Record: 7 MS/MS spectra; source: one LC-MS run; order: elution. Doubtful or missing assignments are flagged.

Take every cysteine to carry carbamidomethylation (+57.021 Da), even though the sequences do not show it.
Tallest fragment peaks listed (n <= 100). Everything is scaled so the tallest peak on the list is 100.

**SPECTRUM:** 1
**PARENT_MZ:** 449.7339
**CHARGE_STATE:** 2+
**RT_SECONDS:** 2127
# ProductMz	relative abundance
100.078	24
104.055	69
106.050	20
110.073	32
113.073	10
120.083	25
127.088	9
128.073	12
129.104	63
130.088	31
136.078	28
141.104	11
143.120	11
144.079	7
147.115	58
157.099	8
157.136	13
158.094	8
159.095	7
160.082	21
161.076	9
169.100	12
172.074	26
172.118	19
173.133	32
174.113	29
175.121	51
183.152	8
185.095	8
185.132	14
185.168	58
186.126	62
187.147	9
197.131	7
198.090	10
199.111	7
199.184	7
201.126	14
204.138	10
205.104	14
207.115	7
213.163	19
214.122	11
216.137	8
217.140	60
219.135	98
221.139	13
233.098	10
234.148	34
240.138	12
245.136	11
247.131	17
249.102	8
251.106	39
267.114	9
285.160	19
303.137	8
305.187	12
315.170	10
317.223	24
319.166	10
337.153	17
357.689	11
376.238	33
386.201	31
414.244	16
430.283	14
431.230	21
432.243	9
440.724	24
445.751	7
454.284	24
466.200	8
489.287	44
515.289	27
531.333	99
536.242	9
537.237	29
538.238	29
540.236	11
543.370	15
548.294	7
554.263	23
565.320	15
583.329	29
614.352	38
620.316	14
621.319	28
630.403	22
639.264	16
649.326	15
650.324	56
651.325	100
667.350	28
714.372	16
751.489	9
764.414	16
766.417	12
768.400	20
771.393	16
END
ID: (fo)-VGMEHGLK - 90%
PTMs: formylation on the N-terminus | Precursor mass error: +17.1 ppm | Order not fixed by the main ion series: none
Peak identities: 100.078 -> a1, 104.055 -> M immonium, 110.073 -> H immonium, 128.073 -> b1, 129.104 -> y1-H2O, 130.088 -> y1-NH3, 147.115 -> y1, 157.099 -> a2, 185.095 -> b2, 219.135 -> y4-NH3(2+), 317.223 -> y3, 357.689 -> y6(2+), 386.201 -> y7(2+), 440.724 -> precursor-H2O(2+), 454.284 -> y4, 565.320 -> y5-H2O, 583.329 -> y5, 639.264 -> b6, 714.372 -> y6, 771.393 -> y7

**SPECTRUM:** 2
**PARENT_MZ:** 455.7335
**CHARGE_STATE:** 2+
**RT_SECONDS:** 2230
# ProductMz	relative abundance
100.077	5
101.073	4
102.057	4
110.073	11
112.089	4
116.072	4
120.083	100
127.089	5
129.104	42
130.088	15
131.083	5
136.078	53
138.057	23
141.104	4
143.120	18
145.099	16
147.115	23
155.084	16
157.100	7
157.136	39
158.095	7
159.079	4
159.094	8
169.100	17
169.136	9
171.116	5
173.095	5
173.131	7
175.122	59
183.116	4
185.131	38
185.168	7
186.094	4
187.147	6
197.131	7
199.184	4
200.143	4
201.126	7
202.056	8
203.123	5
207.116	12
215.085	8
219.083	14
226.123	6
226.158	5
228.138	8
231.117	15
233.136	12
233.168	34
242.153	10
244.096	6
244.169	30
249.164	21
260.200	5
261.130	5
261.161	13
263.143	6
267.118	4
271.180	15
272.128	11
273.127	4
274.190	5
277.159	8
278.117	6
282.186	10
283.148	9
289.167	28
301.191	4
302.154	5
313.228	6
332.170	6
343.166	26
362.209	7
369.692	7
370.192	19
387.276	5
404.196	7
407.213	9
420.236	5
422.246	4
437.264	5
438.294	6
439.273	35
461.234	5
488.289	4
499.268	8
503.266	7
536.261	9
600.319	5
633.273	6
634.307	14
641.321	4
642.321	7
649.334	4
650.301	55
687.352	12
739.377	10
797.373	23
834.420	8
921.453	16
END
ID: YLMVN(deam)NR - 55%; or YLMVNN(deam)R - 20%
The site of the modification is ambiguous.
Peak identities, assuming the first: 112.089 -> R-NH3 immonium, 136.078 -> Y immonium, 158.095 -> y1-NH3, 175.122 -> y1, 249.164 -> a2, 277.159 -> b2, 289.167 -> y2, 404.196 -> y3, 503.266 -> y4, 634.307 -> y5

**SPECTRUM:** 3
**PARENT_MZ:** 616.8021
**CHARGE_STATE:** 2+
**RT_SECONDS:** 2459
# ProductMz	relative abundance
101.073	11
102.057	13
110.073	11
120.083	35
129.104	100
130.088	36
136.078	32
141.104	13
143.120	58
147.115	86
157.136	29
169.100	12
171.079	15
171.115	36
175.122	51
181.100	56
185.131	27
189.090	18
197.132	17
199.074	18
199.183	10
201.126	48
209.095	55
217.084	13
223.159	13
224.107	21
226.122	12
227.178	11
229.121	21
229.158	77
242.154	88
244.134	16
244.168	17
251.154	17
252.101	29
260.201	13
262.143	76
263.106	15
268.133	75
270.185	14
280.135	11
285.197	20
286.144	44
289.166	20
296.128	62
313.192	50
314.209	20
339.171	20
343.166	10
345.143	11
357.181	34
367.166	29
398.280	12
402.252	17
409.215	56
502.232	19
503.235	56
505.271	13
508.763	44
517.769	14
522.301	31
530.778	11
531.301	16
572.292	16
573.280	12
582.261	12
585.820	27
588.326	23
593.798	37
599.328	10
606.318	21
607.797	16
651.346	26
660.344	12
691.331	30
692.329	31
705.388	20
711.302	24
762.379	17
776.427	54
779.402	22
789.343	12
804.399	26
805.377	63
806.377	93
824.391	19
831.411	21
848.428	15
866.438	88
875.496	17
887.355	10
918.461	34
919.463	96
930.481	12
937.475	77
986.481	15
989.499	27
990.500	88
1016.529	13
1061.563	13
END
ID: DTPAS(-h2o)QELFDK - 55%; or D(-h2o)TPASQELFDK - 5%
The site of the modification is ambiguous.
Peak identities, assuming the first: 101.073 -> Q immonium, 102.057 -> E immonium, 120.083 -> F immonium, 129.104 -> y1-H2O, 130.088 -> y1-NH3, 147.115 -> y1, 189.090 -> a2, 199.074 -> b2-H2O, 217.084 -> b2, 244.134 -> y2-H2O, 262.143 -> y2, 286.144 -> a3, 296.128 -> b3-H2O, 339.171 -> int. TPAS(-h2o), 367.166 -> b4-H2O, 409.215 -> y3, 505.271 -> y4-NH3, 508.763 -> y9(2+), 522.301 -> y4, 582.261 -> b6, 607.797 -> precursor-H2O(2+), 651.346 -> y5, 711.302 -> b7, 762.379 -> y6-NH3, 779.402 -> y6, 806.377 -> b8-H2O, 824.391 -> b8, 831.411 -> y7-NH3, 848.428 -> y7, 919.463 -> y8, 1016.529 -> y9

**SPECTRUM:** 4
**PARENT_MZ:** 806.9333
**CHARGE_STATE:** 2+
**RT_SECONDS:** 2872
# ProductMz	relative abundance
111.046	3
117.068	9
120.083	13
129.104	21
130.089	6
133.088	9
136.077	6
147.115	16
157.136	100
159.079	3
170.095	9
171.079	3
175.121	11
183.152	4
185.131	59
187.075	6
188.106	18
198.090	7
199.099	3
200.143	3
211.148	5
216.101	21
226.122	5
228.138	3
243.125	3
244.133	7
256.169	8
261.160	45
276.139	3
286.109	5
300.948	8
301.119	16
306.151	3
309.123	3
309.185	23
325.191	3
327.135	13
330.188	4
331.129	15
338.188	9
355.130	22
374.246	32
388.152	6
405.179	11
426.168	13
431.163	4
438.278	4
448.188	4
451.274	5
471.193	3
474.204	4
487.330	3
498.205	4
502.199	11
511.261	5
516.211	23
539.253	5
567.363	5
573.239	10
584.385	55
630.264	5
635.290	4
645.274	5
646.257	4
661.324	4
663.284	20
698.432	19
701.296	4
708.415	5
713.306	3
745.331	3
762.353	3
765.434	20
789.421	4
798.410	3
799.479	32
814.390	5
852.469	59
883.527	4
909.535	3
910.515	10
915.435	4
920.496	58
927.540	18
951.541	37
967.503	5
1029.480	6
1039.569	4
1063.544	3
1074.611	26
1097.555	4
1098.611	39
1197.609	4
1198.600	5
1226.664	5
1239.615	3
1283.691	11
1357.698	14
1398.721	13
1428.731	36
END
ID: AIAD(-h2o)GEFQTNPILNK - 60%; or AIADGE(-h2o)FQTNPILNK - 30%
The site of the modification is ambiguous.
Peak identities, assuming the first: 120.083 -> F immonium, 129.104 -> y1-H2O, 130.089 -> y1-NH3, 147.115 -> y1, 157.136 -> a2, 159.079 -> int. GE-CO, 183.152 -> int. PI-CO, 185.131 -> b2, 187.075 -> int. GE, 188.106 -> int. TN-CO, 198.090 -> int. TN-H2O, 200.143 -> int. LN-CO, 211.148 -> int. PI, 216.101 -> int. TN, 228.138 -> int. LN, 244.133 -> y2-NH3, 256.169 -> b3, 261.160 -> y2, 276.139 -> int. FQ, 325.191 -> int. NPI, 355.130 -> int. AD(-h2o)GE, 374.246 -> y3, 431.163 -> int. D(-h2o)GEF, 438.278 -> int. NPIL, 487.330 -> y4, 511.261 -> a6, 539.253 -> b6, 567.363 -> y5-NH3, 584.385 -> y5, 698.432 -> y6, 799.479 -> y7, 814.390 -> b8, 909.535 -> y8-H2O, 910.515 -> y8-NH3, 915.435 -> b9, 927.540 -> y8, 1029.480 -> b10, 1074.611 -> y9, 1239.615 -> b12, 1357.698 -> y12, 1428.731 -> y13

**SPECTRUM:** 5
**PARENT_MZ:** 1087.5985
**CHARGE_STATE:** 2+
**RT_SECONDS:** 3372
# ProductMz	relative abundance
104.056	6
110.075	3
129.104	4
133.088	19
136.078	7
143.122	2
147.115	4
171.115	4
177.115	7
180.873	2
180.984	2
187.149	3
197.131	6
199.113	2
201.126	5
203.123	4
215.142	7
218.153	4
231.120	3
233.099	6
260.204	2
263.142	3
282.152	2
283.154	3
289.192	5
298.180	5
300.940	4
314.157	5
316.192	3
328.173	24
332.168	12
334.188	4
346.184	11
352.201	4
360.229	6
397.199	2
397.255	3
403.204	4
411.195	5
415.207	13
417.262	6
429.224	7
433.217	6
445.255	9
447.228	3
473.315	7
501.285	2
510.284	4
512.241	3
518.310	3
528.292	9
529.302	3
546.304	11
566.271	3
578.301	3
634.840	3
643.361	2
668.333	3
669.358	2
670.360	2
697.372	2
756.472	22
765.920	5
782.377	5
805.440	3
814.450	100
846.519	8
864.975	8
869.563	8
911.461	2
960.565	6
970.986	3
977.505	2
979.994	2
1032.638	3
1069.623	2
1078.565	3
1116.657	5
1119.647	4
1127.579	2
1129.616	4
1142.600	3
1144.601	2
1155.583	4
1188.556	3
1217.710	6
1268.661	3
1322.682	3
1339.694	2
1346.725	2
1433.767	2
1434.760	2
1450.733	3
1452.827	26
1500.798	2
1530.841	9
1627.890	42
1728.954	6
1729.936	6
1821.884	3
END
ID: ITMVTPPSETGVNPYILAAAK picked at isotope +1 - 99%
PTMs: none | Order not fixed by the main ion series: I1-T2, P7-E9, G11-V12, P14-I16
Peak identities: 104.056 -> M immonium, 129.104 -> y1-H2O, 136.078 -> Y immonium, 147.115 -> y1, 171.115 -> int. TP-CO, 187.149 -> a2, 197.131 -> b2-H2O, 199.113 -> int. TP, 201.126 -> y2-NH3, 203.123 -> int. MV-CO, 215.142 -> b2, 218.153 -> y2, 231.120 -> int. MV, 233.099 -> int. TM, 289.192 -> y3, 298.180 -> int. VTP, 314.157 -> int. TMV-H2O, 328.173 -> b3-H2O, 332.168 -> int. TMV, 346.184 -> b3, 360.229 -> y4, 411.195 -> int. PPSE, 417.262 -> a4, 429.224 -> int. MVTP, 433.217 -> int. TMVT, 445.255 -> b4, 473.315 -> y5, 512.241 -> int. PPSET, 518.310 -> a5, 528.292 -> b5-H2O, 546.304 -> b5, 643.361 -> b6, 765.920 -> y15(2+), 805.440 -> y16-H2O(2+), 814.450 -> y16(2+), 846.519 -> y8, 864.975 -> y17(2+), 960.565 -> y9, 1116.657 -> y11, 1217.710 -> y12, 1530.841 -> y15, 1627.890 -> y16, 1728.954 -> y17

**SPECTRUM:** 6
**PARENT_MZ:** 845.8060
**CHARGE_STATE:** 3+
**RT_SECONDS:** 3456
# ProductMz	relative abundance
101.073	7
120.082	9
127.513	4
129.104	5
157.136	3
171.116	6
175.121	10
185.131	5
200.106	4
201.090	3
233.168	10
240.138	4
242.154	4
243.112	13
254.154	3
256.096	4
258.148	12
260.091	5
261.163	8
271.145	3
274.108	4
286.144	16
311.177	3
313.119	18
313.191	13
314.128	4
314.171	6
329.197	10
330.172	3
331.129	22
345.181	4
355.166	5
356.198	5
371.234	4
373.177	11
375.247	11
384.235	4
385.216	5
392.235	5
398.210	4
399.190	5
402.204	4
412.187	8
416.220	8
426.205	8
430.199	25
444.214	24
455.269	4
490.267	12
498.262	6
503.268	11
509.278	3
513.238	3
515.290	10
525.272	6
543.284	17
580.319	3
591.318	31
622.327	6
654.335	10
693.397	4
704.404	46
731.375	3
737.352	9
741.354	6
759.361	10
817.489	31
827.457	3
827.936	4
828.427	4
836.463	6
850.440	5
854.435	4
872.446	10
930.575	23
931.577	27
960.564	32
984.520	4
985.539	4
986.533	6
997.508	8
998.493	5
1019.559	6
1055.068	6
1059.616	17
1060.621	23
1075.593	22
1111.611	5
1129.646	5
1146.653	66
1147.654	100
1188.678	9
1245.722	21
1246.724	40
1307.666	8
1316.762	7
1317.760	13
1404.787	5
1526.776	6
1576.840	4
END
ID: IAQLAAAQIKPGDFIFIDSGTTTR picked at isotope +1 - 90%
PTMs: none | Order not fixed by the main ion series: I1-A2, A6-I9, P11-I15, S19-T23
Peak identities: 101.073 -> Q immonium, 120.082 -> F immonium, 157.136 -> a2, 175.121 -> y1, 185.131 -> b2, 313.191 -> b3, 622.327 -> y6, 704.404 -> b14-NH3(2+), 737.352 -> y7, 827.936 -> y15(2+), 850.440 -> y8, 997.508 -> y9, 1019.559 -> y19(2+), 1055.068 -> y20(2+), 1111.611 -> y21(2+), 1526.776 -> y14

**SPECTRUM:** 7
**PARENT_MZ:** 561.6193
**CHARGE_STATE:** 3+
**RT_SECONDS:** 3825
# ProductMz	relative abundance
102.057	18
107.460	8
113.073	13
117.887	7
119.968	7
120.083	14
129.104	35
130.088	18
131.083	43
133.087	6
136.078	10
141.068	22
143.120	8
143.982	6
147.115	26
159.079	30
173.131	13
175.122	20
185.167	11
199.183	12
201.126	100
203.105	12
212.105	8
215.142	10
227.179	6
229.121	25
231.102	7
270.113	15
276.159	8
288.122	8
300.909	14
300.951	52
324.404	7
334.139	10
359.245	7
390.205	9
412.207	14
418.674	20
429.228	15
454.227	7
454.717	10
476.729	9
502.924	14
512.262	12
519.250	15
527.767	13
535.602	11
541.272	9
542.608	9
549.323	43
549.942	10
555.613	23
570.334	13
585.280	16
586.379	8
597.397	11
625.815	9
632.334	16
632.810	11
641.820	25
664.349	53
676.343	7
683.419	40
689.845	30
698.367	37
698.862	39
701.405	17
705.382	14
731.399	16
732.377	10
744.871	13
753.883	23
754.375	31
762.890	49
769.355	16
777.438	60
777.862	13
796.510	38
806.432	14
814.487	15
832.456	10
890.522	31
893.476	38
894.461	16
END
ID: GTELLDALTVLENEK with a calcium ion in place of two protons (+37.947 Da) (unlocalised) - 90%
Peak identities: 102.057 -> E immonium, 129.104 -> y1-H2O, 130.088 -> y1-NH3, 131.083 -> a2, 141.068 -> b2-H2O, 147.115 -> y1, 159.079 -> b2, 270.113 -> b3-H2O, 276.159 -> y2, 288.122 -> b3, 390.205 -> y3, 519.250 -> y4, 542.608 -> y14(3+), 555.613 -> precursor-H2O(3+), 585.280 -> y10(2+), 632.334 -> y5, 632.810 -> y11-H2O(2+), 641.820 -> y11(2+), 689.845 -> y12-NH3(2+), 698.367 -> y12(2+), 731.399 -> y6, 753.883 -> y13-H2O(2+), 754.375 -> y13-NH3(2+), 762.890 -> y13(2+), 832.456 -> y7

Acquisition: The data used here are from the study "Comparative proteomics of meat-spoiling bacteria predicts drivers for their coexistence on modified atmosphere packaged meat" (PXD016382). Sample details: material: bacterial cells; medium: meat simulation medium; time: exponential growth phase. Proteolysis was carried out with trypsin. The mass spectrometer used was Q Exactive HF-X, with HCD as the fragmentation method.